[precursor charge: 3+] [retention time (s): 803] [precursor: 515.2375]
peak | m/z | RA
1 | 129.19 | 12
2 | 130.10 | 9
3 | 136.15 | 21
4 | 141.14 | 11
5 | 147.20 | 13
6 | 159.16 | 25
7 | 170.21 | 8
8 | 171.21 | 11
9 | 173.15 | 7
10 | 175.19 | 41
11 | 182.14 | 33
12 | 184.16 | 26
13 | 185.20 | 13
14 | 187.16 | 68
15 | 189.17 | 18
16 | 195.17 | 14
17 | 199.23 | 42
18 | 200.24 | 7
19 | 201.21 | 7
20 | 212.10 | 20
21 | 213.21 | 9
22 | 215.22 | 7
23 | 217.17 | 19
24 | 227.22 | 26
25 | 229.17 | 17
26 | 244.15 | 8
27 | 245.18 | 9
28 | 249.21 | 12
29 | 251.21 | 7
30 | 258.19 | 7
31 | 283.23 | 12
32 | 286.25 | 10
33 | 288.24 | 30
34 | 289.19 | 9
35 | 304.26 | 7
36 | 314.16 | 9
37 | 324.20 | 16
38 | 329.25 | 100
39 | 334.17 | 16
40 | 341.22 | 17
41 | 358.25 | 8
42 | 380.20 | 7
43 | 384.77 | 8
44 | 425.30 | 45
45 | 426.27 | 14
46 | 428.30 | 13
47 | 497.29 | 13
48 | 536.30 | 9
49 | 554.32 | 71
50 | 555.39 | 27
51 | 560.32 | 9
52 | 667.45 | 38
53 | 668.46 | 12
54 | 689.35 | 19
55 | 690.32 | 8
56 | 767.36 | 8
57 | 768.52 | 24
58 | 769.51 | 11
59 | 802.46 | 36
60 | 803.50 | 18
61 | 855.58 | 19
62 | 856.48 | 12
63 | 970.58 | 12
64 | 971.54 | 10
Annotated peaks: 175.19 [y1], 288.24 [y2], 425.30 [y3], 554.32 [y4], 667.45 [y5], 768.52 [y6], 384.77 [y6^2+], 855.58 [y7], 428.30 [y7^2+], 970.58 [y8], 229.17 [b2], 689.35 [b6], 560.32 [b10^2+], 212.10 [b2-NH3], 201.21 [a2], 358.25 [b3 or y9^3+], 536.30 [y9^2+ or y4-H2O], 426.27 [y3 isotope], 555.39 [y4 isotope], 668.46 [y5 isotope], 690.32 [b6 isotope], 769.51 [y6 isotope], 856.48 [y7 isotope], 971.54 [y8 isotope]
Peptide: NNEDTDSTIEHLR
Estimated confidence: very strong, 99%
PTMs: none
Precursor error: -0.2 ppm
Matched intensity: 40%
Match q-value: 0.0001
Protein: Golgi integral membrane protein 4 isoform X1 (LOC100578253, A0A7M7GUX0)
Residues: 193-205
Observed mass: 1542.691 Da
Residues the ladder does not order: E3-T5

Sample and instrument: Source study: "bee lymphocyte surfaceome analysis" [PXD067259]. The material is from Apis mellifera. Sample conditions: material: hemocytes; extract: cell-surface tryptic shaving peptides. Proteins were subjected to digestion with trypsin. Acquired on Orbitrap Exploris 240 with HCD. Expect fragment mass errors of up to 0.5 m/z.